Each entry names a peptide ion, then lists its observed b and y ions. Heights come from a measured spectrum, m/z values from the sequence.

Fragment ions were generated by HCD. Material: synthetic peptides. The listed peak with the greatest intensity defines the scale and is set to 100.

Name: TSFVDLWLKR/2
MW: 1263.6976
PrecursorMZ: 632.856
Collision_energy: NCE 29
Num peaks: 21
175.119 21 y1
189.087 23 b2
303.214 11 y2
336.155 25 b3
358.234 3 y5^2+
415.748 6 y6^2+
416.298 16 y3
435.224 7 b4
465.282 15 y7^2+
538.816 61 y8^2+
550.251 7 b5
582.332 31 y9^2+
602.377 38 y4
663.335 3 b6
715.461 34 y5
830.488 100 y6
849.414 3 b7
929.557 62 y7
962.498 1 b8
1076.625 38 y8
1163.657 4 y9

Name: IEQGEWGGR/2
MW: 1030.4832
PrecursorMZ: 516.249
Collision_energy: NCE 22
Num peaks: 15
175.119 1 y1
232.140 4 y2
243.134 85 b2
289.162 22 y3
371.193 26 b3
395.186 63 y7^2+
428.214 4 b4
459.707 18 y8^2+
475.241 30 y4
557.257 7 b5
604.284 9 y5
661.305 61 y6
743.336 3 b6
789.364 100 y7
918.406 17 y8

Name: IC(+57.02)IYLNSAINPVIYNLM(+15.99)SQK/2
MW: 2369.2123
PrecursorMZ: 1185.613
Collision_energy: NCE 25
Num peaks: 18
274.122 35 b2
362.203 9 y3
387.206 52 b3
509.239 13 y4
550.269 52 b4
663.353 13 b5
736.366 39 y6
777.396 13 b6
899.429 83 y7
935.466 30 b8
1012.513 43 y8
1048.550 26 b9
1162.593 13 b10
1208.634 100 y10
1322.677 100 y11
1435.761 39 y12
1506.798 13 y13
1707.873 17 y15